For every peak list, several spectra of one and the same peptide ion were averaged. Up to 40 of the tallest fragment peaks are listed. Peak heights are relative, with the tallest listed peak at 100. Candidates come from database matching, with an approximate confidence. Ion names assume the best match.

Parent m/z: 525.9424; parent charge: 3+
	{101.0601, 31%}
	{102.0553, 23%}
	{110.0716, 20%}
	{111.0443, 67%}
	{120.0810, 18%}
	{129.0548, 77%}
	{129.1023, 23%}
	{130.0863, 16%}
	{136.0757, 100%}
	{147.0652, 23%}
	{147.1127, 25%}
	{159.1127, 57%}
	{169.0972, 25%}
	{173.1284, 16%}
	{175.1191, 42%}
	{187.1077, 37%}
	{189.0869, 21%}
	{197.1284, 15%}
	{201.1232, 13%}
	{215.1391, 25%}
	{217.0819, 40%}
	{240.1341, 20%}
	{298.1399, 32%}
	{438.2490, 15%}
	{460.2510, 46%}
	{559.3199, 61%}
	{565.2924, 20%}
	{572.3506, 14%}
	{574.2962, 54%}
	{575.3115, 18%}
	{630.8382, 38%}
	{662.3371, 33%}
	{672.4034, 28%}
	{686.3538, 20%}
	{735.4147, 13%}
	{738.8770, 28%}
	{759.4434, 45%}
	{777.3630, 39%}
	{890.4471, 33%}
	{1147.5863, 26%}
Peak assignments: imm. E (102.0553), imm. H (110.0716), y1-H2O (129.1023), y1-NH3 (130.0863), y1 (147.1127), a2 (159.1127), b2-H2O (169.0972), b2 (187.1077), b3-H2O (298.1399), y4 (438.2490), y11-H2O^2 (565.2924), y11^2 (574.2962), y12^2 (630.8382), y6 (662.3371), y14^2 (738.8770), y7 (777.3630), y8 (890.4471), y11 (1147.5863)
Possible identities:
- VSELGSLLDHSGPHK (almost certain, 98%)
Theoretical neutral mass: 1574.8053 Da | Share of listed intensity explained: 42% | Cleavages seen: 9 of 14 | Source protein: Inducible lysine decarboxylase (cadA, P0A9H3) | Taxon: Escherichia coli | Order not shown by the fragments: G5-L7, H10-S11, G12-H14

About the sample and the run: The sample was obtained from Escherichia coli. Fragmented using HCD.